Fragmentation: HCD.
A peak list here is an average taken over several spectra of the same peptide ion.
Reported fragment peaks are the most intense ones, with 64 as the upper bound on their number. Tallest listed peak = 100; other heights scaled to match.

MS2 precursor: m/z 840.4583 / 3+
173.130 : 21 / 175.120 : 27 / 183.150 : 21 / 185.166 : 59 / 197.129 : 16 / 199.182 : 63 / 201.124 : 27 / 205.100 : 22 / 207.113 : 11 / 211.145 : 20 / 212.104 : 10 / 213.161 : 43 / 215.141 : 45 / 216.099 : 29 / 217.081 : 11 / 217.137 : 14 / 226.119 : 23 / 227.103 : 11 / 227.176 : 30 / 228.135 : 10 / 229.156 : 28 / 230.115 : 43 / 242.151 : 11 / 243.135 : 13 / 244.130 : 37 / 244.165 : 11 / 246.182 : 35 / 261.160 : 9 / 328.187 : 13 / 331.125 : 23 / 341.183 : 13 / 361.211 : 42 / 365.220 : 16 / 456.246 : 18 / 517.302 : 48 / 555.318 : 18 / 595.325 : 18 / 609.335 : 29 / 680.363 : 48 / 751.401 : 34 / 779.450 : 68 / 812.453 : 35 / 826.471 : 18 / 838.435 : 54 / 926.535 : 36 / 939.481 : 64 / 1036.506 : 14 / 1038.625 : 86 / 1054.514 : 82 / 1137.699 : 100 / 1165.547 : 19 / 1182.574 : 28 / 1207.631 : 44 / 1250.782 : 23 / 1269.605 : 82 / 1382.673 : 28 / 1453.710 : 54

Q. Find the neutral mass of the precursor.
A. Evaluating 3 × (m/z − 1.00728) gives 2518.353 Da.

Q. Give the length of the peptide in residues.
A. It has 24 residues.

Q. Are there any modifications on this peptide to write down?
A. No, none to report.

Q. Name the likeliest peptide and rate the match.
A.
  LVDAGVKEILVISQDTSAYGVDVK, 0.99

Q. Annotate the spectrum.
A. 246.182 [y2] | 361.211 [y3] | 517.302 [y5] | 680.363 [y6] | 751.401 [y7] | 838.435 [y8] | 939.481 [y9] | 1054.514 [y10] | 1182.574 [y11] | 1269.605 [y12] | 1382.673 [y13] | 213.161 [b2] | 328.187 [b3] | 456.246 [b5] | 555.318 [b6] | 812.453 [b8] | 1038.625 [b10] | 1137.699 [b11] | 1250.782 [b12] | 229.156 [y2-NH3] | 1036.506 [y10-H2O] | 1165.547 [y11-NH3] | 185.166 [a2] | 173.130 [internal IS-CO] | 199.182 [internal IL-CO] | 201.124 [internal IS] | 215.141 [internal EI-CO] | 216.099 [internal SQ] | 217.081 [internal DT] | 227.176 [internal IL] | 228.135 [internal AGV] | 243.135 [internal EI] | 331.125 [internal SQD]

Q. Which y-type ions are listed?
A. y2, y3, y5, y6, y7, y8, y9, y10, y11, y12 and y13.